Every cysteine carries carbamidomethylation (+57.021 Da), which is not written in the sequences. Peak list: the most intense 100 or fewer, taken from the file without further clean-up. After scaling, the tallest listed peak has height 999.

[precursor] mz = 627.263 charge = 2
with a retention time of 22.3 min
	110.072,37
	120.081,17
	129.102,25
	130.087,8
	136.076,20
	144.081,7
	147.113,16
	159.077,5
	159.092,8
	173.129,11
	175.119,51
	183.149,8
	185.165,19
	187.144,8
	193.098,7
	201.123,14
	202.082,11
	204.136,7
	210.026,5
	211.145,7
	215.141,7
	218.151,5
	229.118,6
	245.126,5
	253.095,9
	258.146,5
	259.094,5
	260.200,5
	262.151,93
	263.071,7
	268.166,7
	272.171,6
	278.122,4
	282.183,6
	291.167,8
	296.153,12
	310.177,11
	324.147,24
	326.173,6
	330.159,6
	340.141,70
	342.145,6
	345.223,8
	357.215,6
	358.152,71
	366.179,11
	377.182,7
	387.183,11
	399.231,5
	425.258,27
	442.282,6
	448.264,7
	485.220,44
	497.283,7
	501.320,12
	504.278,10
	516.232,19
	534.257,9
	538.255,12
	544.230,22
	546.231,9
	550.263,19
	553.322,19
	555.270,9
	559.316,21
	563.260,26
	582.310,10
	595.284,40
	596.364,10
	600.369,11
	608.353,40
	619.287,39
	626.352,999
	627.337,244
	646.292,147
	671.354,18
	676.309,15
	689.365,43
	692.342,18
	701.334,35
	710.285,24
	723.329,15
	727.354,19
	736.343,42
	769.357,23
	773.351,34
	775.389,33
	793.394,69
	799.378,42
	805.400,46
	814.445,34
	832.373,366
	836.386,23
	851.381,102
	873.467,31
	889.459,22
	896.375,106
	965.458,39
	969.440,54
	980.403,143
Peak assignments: 110.072: imm. H, 136.076: imm. Y, 159.092: imm. W, 175.119: y1, 193.098: a2, 245.126: y2-NH3, 262.151: y2, 330.159: a3, 340.141: b3-H2O, 358.152: b3, 377.182: y3, 516.232: a4, 544.230: b4, 546.231: y4-NH3, 563.260: y4, 646.292: y5-CH4SO, 710.285: y5, 832.373: y6-CH4SO, 896.375: y6, 969.440: y7-CH4SO
Putative peptide: GYHWM(+15.99)WDSR
Est. probability: 0.99
Also possible: none in contention
Theoretical neutral mass: 1252.5084 Da
Share of listed intensity explained: 29%
Cleavages seen: 6 of 8
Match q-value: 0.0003
Order not fixed by the main ion series: G1-H3

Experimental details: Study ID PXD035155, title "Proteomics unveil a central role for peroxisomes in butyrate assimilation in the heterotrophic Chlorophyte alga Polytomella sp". This one is from Polytomella sp. SAG 198.80. The study asks which metabolic pathways let the non-photosynthetic green alga Polytomella sp. assimilate butyrate, a volatile fatty acid found in dark fermentation effluents. Cells were grown on acetate or butyrate at 1 gC/L, sampled in exponential phase and compared by label-free quantitative proteomics, with three biological replicates per carbon source. Sample conditions: strain: SAG 198.80; material: cells; medium: HBP medium with butyrate (1 gC/L); time: exponential growth phase. The peptides come from proteins digested with trypsin. Instrument = Q Exactive HF.